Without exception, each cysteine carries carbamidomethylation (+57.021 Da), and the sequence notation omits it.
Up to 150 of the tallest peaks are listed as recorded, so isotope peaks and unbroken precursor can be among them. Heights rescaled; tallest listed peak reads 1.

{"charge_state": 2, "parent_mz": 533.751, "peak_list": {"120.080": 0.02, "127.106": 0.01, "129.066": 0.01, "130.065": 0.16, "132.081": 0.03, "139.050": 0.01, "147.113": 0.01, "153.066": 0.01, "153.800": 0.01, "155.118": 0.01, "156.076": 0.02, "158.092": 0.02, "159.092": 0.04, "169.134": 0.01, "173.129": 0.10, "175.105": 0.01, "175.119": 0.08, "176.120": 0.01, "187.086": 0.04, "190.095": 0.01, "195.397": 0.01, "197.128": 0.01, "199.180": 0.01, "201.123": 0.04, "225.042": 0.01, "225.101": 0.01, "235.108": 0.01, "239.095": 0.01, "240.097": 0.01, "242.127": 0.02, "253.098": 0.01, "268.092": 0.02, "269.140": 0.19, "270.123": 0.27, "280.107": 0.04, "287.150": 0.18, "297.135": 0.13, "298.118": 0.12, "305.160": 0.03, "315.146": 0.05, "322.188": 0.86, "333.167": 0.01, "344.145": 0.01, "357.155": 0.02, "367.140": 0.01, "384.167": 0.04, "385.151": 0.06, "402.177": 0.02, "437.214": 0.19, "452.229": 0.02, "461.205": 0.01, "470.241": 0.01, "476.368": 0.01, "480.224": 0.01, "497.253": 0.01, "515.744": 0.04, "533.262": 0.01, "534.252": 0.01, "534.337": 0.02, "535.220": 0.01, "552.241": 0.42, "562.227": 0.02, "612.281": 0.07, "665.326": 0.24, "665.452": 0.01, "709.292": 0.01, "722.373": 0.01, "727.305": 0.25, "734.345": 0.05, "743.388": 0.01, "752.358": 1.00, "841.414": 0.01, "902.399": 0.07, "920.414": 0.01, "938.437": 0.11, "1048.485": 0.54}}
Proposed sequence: QWSLDDFR
How sure: firm, 99%
Mods: none; Elemental formula: C48H67N13O15; Calculated monoisotopic mass: 1065.4880 Da; Bond coverage: 7 of 7; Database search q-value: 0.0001; Source protein: U2 snRNP-associated SURP motif-containing protein isoform X1 (LOC113501834, A0A7E5WES7); Taxon: Trichoplusia ni; Neutral mass: 1065.487 Da
Ions assigned: 120.080 (immonium F), 158.092 (y1-NH3+), 159.092 (immonium W), 173.129 (int. SL-CO), 175.119 (y1+), 201.123 (int. SL), 287.150 (a2+), 297.135 (b2-H2O+), 298.118 (b2-NH3+), 305.160 (y2-NH3+), 315.146 (b2+), 322.188 (y2+), 333.167 (y5++), 344.145 (int. LDD), 384.167 (b3-H2O+), 385.151 (b3-NH3+), 402.177 (b3+), 437.214 (y3+), 461.205 (y7-NH3++), 497.253 (b4-H2O+), 552.241 (y4+), 612.281 (b5-H2O+), 665.326 (y5+), 727.305 (b6-H2O+), 734.345 (y6-H2O+), 752.358 (y6+), 938.437 (y7+)

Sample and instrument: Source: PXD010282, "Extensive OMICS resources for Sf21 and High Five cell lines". Species in the dataset: Spodoptera frugiperda and Trichoplusia ni. The sample: strain: High Five; material: cells; extract: tryptic peptides, high pH reversed-phase prefractionated; method: MaxQuant Andromeda peak list, HCD FTMS. Digestion was done with trypsin. Fragment peaks have been charge-reduced to 1+ wherever their charge could be determined.